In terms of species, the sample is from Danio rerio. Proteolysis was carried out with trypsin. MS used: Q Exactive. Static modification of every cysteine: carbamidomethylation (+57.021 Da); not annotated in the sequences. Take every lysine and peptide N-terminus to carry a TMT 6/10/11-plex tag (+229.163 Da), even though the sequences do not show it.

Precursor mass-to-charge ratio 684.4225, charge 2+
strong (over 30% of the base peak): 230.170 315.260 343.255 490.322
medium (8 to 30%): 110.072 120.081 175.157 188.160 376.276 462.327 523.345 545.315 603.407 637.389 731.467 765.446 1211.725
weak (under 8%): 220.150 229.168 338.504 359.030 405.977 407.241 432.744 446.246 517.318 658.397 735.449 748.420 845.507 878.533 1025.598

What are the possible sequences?
LFLQNFK 99%

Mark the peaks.
376.276 [y1]; 523.345 [y2]; 637.389 [y3]; 765.446 [y4]; 878.533 [y5]; 1025.598 [y6]; 343.255 [b1]; 490.322 [b2]; 603.407 [b3]; 731.467 [b4]; 845.507 [b5]; 748.420 [y4-NH3]; 315.260 [a1]; 462.327 [a2]; 120.081 [imm(F)]; 230.170 [whole tag]

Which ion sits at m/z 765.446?
m/z: 765.446 | Ion: y4 | Description: the last 4 residues (QNFK), charge 1+

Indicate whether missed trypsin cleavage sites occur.
Missed cleavages: none.

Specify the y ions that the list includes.
y1, y2, y3, y4, y5 and y6.